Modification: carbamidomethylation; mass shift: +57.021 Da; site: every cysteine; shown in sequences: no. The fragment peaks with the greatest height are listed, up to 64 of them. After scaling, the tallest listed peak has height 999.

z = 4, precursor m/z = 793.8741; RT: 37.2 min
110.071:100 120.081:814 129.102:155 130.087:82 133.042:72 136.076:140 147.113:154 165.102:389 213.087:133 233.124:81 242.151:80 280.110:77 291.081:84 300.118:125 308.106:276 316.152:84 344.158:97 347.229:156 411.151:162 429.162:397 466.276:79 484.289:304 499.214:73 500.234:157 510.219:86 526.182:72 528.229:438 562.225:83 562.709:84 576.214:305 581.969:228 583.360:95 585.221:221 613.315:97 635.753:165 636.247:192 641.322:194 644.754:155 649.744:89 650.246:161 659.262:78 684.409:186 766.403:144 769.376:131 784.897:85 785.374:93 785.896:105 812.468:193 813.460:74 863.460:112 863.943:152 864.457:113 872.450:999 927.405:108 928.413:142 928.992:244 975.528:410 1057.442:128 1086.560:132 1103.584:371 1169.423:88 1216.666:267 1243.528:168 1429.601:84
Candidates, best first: {"FCGDKECGNTFLPDSEVIQYQTVHTVK": "very high"}
PTMs: only the fixed ones
Error: +1.0 ppm
Intensity explained: 70%
Peak annotations:
872.450: y15^2
120.081: immonium F
528.229: PDSEV internal
975.528: y8
429.162: PDSE internal
1103.584: y9
576.214: b10-18^2
484.289: y4
308.106: b2
1216.666: y10
928.992: y16^2
581.969: y15^3
585.221: b10^2
812.468: y7
684.409: y6
650.246: b11-17^2
347.229: y3
129.102: y1-18
147.113: y1
863.943: y15-17^2
766.403: y13^2
136.076: immonium Y
213.087: PD internal
1086.560: y9-17
300.118: PDS internal
110.071: immonium H
583.360: y5
649.744: b11-18^2
1169.423: b10
316.152: SEV internal
1429.601: b12
130.087: y1-17
242.151: IQ internal
466.276: y4-18
280.110: a2
526.182: b9-17^2
133.042: immonium C(cam)

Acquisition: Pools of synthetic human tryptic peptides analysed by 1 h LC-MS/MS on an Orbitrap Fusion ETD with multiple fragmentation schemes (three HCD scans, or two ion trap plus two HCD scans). Experimental condition: run type: standard. Fragmentation mode: HCD. The sample consists of synthetic peptides.